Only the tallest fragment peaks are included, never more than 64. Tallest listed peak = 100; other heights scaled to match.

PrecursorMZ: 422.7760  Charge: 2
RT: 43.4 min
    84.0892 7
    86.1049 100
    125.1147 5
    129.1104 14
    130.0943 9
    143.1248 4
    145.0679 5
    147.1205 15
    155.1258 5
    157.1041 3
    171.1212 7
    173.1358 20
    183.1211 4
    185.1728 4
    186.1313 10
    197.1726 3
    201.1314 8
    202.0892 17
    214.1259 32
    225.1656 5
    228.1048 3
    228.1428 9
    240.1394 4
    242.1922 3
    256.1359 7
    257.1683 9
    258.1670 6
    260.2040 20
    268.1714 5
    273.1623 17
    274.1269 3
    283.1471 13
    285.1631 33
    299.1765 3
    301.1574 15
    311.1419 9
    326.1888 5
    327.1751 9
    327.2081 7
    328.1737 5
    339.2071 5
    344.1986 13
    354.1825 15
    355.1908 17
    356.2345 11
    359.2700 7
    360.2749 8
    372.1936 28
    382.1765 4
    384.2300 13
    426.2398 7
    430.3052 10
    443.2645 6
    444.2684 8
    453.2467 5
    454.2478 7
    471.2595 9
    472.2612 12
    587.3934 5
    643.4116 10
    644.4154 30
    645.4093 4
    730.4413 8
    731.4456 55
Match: LSGGVAVIK isolated at M+1
Confidence: 90%
Mods: none | Cleavages seen: 5 of 8 | Neutral mass: 843.537 Da (M+1 peak) | Order not fixed by the main ion series: G3-V5, I8-K9
Peaks accounted for:
y2 260.2040
y3 359.2700
y4 430.3052
y7 643.4116
y8 730.4413
b2 201.1314
y2-H2O 242.1922
b2-H2O 183.1211
b3-H2O 240.1394
a2 173.1358
y7 iso1 644.4154
y7 iso2 645.4093
y8 iso1 731.4456

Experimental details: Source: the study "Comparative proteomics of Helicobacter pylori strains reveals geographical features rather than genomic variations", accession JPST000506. Conditions of this sample: organism: Helicobacter pylori. The protease used was trypsin.